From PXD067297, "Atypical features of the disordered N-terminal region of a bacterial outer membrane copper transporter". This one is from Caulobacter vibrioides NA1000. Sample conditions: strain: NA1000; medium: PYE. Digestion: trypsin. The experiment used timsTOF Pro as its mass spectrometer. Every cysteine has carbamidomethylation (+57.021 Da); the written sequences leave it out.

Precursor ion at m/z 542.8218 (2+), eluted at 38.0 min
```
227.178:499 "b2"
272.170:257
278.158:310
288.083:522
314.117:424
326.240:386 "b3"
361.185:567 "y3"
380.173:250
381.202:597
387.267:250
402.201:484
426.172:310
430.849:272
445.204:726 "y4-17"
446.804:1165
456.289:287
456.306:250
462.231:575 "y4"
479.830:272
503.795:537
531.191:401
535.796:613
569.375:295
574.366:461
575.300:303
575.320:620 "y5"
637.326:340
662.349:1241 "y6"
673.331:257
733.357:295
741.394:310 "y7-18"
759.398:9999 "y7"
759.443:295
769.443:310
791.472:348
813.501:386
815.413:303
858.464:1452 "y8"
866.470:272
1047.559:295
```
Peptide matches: {"LLVPSLTADR": 0.99}
Modifications: none
Elemental formula: C48H85N13O15
Precursor error: +0.2 ppm
Explained intensity: 59%
Bonds covered: 6 of 9
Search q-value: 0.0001
Taxon: Caulobacter vibrioides
Precursor neutral mass: 1083.629 Da
Residues the ladder does not order: A8-R10